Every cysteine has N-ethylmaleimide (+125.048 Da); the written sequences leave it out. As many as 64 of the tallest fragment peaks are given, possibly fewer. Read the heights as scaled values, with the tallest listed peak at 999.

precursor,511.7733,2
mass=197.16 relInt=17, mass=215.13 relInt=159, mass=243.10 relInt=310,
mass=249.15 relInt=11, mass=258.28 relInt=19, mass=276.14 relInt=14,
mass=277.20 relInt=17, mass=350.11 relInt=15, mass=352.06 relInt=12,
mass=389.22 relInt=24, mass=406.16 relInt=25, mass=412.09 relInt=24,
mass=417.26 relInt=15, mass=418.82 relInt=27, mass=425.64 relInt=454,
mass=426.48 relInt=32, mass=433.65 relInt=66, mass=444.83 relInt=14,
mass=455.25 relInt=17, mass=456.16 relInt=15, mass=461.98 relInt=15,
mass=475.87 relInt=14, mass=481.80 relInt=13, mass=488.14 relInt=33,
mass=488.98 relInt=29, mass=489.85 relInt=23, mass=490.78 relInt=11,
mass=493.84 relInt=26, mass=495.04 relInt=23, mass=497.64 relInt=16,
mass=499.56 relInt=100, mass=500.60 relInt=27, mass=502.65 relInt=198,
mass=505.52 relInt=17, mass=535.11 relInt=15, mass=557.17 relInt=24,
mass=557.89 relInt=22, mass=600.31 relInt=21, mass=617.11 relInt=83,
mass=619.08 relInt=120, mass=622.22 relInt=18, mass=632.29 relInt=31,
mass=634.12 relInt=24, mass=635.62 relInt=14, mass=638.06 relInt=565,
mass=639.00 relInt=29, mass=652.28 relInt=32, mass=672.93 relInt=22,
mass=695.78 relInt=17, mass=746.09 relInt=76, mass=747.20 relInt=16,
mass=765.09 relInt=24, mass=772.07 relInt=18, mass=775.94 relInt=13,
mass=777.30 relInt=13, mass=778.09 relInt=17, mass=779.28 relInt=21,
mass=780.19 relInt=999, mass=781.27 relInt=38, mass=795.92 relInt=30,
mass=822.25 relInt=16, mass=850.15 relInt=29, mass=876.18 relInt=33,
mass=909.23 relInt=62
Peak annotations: {"y6": 780.19, "b2": 243.10, "parent-H2O(2+)": 502.65, "a2": 215.13, "y5": 617.11, "y7": 909.23, "y6+i": 781.27, "b7": 876.18, "y4": 488.14, "b5": 634.12}
What it could be:
  LEYEVIEK (99%)
Elemental formula: C47H75N9O16 | Precursor error: -1.1 ppm | Residues whose order the peaks leave open: I6-E7

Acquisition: Protein cleavage by trypsin. Tandem mass spectra were obtained on Orbitrap Fusion Lumos by means of CID fragmentation. MS2 resolution: low (0.5 m/z tolerance).